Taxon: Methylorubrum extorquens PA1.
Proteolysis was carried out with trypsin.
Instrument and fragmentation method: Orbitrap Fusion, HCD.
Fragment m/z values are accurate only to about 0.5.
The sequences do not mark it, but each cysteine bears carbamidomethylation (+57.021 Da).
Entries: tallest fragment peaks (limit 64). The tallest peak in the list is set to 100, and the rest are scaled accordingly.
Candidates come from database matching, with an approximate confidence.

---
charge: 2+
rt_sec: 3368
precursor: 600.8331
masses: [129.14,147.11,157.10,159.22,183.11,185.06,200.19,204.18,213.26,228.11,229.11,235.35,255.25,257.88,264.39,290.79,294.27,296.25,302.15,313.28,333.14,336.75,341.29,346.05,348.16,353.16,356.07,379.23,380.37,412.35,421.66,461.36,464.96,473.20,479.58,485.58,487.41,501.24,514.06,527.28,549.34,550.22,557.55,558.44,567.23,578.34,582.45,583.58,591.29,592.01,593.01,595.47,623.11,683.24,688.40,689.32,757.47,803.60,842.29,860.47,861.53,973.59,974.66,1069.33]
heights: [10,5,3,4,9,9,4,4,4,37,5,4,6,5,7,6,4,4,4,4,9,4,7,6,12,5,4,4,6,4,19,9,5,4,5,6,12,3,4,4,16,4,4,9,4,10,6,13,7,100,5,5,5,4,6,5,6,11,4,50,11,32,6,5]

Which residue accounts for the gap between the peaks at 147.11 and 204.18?
The residue mass of glycine (G) is 57.02, which matches the gap of 57.07.

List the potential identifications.
AGVLGDNILGSGK 99%

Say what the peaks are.
129.14 -> b2, 147.11 -> y1, 200.19 -> a3, 204.18 -> y2, 228.11 -> b3, 313.28 -> a4, 341.29 -> b4, 348.16 -> y4, 380.37 -> b5-H2O, 461.36 -> y5, 487.41 -> y10^2, 592.01 -> prec-H2O^2, 688.40 -> y7, 803.60 -> y8, 860.47 -> y9, 861.53 -> y9 iso1, 973.59 -> y10, 974.66 -> y10 iso1